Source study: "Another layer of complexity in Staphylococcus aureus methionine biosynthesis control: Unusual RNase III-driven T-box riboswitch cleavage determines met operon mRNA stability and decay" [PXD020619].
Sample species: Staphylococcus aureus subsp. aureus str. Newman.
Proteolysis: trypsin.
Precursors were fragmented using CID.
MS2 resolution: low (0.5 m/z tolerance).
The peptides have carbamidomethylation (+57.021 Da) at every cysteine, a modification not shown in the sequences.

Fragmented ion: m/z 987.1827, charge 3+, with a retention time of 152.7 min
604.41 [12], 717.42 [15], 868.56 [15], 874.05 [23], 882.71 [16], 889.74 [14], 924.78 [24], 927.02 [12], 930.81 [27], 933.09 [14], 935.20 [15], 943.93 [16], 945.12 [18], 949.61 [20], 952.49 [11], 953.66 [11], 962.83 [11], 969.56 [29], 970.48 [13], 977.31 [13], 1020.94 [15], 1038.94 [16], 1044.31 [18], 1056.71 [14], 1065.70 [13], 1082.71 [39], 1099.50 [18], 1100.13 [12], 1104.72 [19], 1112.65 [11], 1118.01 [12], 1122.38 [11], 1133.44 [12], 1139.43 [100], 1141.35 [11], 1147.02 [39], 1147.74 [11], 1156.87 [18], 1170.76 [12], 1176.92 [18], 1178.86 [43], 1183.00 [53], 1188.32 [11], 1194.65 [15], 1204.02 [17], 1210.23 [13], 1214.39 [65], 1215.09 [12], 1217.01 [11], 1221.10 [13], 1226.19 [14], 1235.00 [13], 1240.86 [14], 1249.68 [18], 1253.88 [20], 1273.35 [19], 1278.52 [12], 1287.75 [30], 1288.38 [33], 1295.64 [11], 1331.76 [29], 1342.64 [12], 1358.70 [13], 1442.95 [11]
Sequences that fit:
1. ILATDVLNLTQLFENEGEEILAFSNR[Label:13C(6)15N(4)]	likely
Annotation:
- b22^2, 1214.39
- b21^2, 1178.86
- b23^2, 1287.75
- y6, 717.42
- y15^2, 889.74
- b19^2, 1065.70
- y5, 604.41
- b9 or y16^2, 953.66
- b12, 1295.64
- b20^2, 1122.38
- b13, 1442.95